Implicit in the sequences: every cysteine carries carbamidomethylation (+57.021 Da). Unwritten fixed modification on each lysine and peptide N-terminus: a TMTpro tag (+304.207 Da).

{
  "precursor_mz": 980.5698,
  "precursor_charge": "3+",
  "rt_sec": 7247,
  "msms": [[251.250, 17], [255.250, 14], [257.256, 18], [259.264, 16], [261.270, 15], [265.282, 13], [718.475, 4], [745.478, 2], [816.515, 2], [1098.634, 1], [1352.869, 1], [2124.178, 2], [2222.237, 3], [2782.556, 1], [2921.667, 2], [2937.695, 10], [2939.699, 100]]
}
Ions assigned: y4 718.48, b4 745.48, b5 816.52, b16 2222.24, prec 2939.70
Peptide call: VLLDAPCSGTGVISKDPAVK (low)

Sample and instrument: The sample under study is from Cricetulus griseus. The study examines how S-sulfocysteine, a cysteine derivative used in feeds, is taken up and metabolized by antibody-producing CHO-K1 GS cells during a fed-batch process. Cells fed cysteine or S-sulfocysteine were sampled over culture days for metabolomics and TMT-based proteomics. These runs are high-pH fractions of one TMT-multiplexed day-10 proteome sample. Conditions of this sample: run type: fraction series; strain: CHO-K1 GS; material: cells; extract: tryptic peptides, high pH reversed-phase fraction; fraction: fraction 4. Enzyme used for proteolysis: trypsin. Measured on timsTOF Pro.